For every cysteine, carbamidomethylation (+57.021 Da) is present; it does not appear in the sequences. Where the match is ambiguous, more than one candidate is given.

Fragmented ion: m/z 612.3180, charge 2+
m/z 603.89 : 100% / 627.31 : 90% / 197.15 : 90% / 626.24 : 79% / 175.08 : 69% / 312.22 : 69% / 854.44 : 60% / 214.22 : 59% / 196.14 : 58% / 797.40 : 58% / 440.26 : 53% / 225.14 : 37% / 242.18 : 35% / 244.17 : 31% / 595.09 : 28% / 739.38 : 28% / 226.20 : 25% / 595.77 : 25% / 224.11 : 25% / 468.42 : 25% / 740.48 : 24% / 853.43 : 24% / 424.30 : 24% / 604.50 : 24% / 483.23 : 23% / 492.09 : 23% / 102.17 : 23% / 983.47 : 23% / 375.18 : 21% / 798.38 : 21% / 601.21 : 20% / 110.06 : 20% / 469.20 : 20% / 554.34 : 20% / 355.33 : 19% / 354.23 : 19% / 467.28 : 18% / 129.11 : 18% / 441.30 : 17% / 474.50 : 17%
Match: QLENIWQHR (99%)
Elemental formula: C54H82N18O15
Mass error: +0.6 ppm
Share of listed intensity explained: 39%
Precursor neutral mass: 1222.621 Da
Fragment matches: 110.06 (Imm-H); 175.08 (y1); 214.22 (a2); 224.11 (b2-H2O); 225.14 (b2-NH3); 242.18 (b2); 312.22 (y2); 354.23 (b3-NH3); 440.26 (y3); 441.30 (y3+i); 467.28 (b4-H2O); 492.09 (y7^2); 626.24 (y4); 739.38 (y5); 853.43 (y6)

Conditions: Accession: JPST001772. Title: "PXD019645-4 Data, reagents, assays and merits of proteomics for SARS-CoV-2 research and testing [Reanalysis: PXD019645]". Cell lysates digested, fractionated, analysed by LC-MS/MS on an Orbitrap Fusion Lumos. Cleavage enzyme: trypsin. The mass spectrometer used for acquisition was Orbitrap Fusion Lumos. Expect fragment mass errors of up to 0.5 m/z.